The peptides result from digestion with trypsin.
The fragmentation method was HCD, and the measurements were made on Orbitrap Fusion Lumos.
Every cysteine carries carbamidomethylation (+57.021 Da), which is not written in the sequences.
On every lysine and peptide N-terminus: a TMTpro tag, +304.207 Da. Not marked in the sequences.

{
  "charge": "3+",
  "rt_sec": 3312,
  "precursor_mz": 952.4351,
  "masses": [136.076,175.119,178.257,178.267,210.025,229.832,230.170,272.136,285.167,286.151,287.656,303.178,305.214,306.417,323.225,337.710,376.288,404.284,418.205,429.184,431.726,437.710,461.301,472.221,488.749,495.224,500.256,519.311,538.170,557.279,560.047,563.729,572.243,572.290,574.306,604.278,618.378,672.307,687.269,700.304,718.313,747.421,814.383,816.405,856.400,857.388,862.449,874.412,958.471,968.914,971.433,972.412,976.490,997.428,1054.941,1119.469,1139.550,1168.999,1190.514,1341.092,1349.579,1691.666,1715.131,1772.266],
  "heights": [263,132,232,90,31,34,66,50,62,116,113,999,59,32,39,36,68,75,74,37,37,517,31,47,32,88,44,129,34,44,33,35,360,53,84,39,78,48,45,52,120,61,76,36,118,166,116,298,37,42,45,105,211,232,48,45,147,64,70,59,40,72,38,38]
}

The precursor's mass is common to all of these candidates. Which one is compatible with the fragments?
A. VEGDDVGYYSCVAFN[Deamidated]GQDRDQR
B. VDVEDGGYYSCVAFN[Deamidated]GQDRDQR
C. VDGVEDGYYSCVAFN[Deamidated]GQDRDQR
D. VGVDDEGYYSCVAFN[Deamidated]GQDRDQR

Candidate B: VDVEDGGYYSCVAFN[Deamidated]GQDRDQR. Matched b and y ions by option: 14 for A, 22 for B, 16 for C and 15 for D.

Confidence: very strong
Ions assigned: 136.076: imm Y, 175.119: y1, 272.136: int DR, 285.167: y2-H2O, 286.151: y2-NH3, 287.656: y4^2, 303.178: y2, 305.214: tag ion, 376.288: a1, 404.284: b1, 418.205: y3, 437.710: y7^2, 495.224: y8^2, 519.311: b2, 557.279: y4-NH3, 574.306: y4, 604.278: y10^2, 618.378: b3, 672.307: y5-NH3, 747.421: b4, 856.400: y7-H2O, 857.388: y7-NH3, 862.449: b5, 874.412: y7, 968.914: y16^2, 971.433: y8-H2O, 972.412: y8-NH3, 976.490: b7, 997.428: y17^2, 1054.941: y18^2, 1119.469: y19^2, 1139.550: b8, 1168.999: y20^2, 1190.514: y10-NH3, 1341.092: b21^2